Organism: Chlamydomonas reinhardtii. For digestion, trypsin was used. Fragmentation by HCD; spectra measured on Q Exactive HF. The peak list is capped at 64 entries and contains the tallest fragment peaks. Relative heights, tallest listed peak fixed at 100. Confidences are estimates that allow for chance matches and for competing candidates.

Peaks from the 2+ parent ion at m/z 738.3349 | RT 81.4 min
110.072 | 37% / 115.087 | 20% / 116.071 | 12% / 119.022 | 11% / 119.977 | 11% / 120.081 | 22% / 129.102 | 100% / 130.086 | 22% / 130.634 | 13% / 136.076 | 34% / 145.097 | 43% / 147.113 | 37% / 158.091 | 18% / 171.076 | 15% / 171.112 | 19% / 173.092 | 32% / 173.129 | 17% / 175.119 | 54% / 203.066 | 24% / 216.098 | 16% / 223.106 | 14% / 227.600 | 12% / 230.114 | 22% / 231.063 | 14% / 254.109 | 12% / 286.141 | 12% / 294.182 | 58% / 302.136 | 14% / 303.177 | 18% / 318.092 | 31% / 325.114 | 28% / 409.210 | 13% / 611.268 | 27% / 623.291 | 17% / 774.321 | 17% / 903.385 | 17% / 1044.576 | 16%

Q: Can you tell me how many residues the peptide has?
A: 13 amino acid residues.

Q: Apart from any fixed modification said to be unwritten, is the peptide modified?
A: No modifications to list.

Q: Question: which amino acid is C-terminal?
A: Lysine, K.

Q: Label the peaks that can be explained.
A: 147.11 (y1 +K), 294.18 (y2 +F), 409.21 (y3 +D), 611.27 (y5 +SD), 774.32 (y6 +Y), 903.39 (y7 +E), 171.11 (b2 +LG), 286.14 (b3 +D), 129.10 (y1-H2O), 130.09 (y1-NH3), 318.09 (internal SDD), 120.08 (imm F), 136.08 (imm Y)

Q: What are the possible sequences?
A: LGDSTVEYSDDFK [0.99]

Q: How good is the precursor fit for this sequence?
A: Theory gives m/z 738.3305; the error is then +6.0 ppm.

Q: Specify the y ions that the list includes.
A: y1, y2, y3, y5, y6 and y7.

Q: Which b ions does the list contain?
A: b2 and b3.